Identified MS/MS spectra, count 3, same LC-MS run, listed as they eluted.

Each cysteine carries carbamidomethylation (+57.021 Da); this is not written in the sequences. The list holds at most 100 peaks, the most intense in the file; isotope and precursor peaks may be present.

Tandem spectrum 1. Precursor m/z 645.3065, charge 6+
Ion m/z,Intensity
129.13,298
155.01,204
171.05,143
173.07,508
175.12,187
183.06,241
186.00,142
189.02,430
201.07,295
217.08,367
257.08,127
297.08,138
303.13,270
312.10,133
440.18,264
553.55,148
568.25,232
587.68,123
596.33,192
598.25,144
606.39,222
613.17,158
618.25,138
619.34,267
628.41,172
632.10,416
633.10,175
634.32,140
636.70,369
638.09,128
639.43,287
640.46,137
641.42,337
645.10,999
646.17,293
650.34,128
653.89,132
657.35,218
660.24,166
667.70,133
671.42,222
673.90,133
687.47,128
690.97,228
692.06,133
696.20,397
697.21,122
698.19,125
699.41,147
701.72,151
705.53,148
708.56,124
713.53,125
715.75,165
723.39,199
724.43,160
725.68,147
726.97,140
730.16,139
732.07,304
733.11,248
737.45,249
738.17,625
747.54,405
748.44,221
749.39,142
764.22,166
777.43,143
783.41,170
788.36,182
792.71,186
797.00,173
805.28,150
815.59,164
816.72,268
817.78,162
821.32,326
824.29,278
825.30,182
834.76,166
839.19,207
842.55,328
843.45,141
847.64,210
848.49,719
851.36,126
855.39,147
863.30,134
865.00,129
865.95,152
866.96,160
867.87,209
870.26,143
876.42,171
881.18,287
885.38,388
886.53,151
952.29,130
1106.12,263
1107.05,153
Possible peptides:
  LSEANANNM[+15.9949]NHLPPHPQQQHQQQQQQQQQHQR - firm, 99%
Modifications: oxidation on M9; Precursor error: +1.1 ppm; Bonds covered: 10 of 31
Explained peaks: a2 at 173.07; y1 at 175.12; b2-18 at 183.06; b2 at 201.07; y2 at 303.13; b3-18 at 312.10; y3 at 440.18; y4 at 568.25; y5 at 696.20; y5+i at 697.21; y12(2+) at 797.00; y6 at 824.29; y6+i at 825.30; y7 at 952.29; y17(2+) at 1106.12

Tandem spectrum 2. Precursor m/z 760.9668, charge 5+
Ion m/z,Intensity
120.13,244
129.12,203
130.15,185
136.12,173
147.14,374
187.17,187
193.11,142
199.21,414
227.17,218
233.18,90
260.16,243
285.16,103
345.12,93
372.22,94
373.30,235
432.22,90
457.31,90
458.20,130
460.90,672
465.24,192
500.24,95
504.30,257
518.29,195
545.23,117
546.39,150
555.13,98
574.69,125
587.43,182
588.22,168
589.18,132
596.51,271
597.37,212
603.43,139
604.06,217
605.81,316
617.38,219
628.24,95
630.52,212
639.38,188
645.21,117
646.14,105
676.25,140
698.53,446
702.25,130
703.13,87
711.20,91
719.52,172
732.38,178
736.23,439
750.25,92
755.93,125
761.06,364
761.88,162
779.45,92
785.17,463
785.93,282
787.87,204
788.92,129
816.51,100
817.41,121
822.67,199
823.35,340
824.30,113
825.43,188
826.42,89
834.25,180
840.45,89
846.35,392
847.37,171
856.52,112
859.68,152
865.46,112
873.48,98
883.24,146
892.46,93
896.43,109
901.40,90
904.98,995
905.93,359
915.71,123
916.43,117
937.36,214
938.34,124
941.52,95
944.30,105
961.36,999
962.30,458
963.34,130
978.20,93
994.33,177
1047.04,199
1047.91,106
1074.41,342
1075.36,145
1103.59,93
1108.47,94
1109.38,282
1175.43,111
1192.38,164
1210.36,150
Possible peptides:
  SSNTQQFGDNQQLFLGNIPHHASEDDLREIFSR - good, 90%
Modifications: none; Precursor error: +1.0 ppm; Bonds covered: 5 of 32
Explained peaks: imm. F at 120.13; a2 at 147.14; y7(2+) at 460.90; b5-18 at 500.24; y4-18 at 504.30; b5 or y8(2+) at 518.29; b6-18 at 628.24; y18(3+) at 698.53; y19(3+) at 736.23; y20(3+) at 785.17; y15(2+) at 904.98; y16(2+) or b26(3+) at 961.36; y18(2+) at 1047.04; y19(2+) at 1103.59

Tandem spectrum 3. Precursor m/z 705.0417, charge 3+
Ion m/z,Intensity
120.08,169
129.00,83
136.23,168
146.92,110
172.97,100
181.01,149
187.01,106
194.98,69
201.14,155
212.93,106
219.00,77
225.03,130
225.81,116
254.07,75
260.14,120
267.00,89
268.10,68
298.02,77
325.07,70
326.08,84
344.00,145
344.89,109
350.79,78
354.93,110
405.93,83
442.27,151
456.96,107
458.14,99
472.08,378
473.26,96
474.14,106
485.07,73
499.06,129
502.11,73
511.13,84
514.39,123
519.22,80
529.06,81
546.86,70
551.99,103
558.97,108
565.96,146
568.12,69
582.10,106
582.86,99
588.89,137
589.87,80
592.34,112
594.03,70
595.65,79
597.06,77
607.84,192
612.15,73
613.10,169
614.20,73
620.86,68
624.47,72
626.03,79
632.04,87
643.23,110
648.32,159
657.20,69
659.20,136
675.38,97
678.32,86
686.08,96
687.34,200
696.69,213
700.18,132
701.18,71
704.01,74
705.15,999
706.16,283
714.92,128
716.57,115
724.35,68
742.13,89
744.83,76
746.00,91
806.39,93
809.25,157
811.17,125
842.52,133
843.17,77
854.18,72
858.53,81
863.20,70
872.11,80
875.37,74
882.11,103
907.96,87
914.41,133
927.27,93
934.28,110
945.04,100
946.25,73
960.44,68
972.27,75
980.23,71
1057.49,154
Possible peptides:
  [+42.0106]-SLTSAAGIISLLDEPMPDLK - good, 90%
Modifications: acetylation on the N-terminus; Precursor error: +0.4 ppm; Bonds covered: 6 of 19
Explained peaks: y1 at 146.92; y2 at 260.14; b3-18 at 326.08; b3 at 344.00; y4 or b10(2+) at 472.08; b5 at 502.11; b7-18 at 612.15; y6 at 700.18; y6+i at 701.18; y15(2+) at 806.39; y9 at 1057.49

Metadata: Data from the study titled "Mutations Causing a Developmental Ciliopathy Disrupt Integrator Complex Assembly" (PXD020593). The study's record names Drosophila melanogaster and Homo sapiens. Conditions of this sample: strain: S2. Peptides were generated by digestion with trypsin. Mass spectrometer used: Orbitrap Fusion. MS2 resolution: low (0.5 m/z tolerance).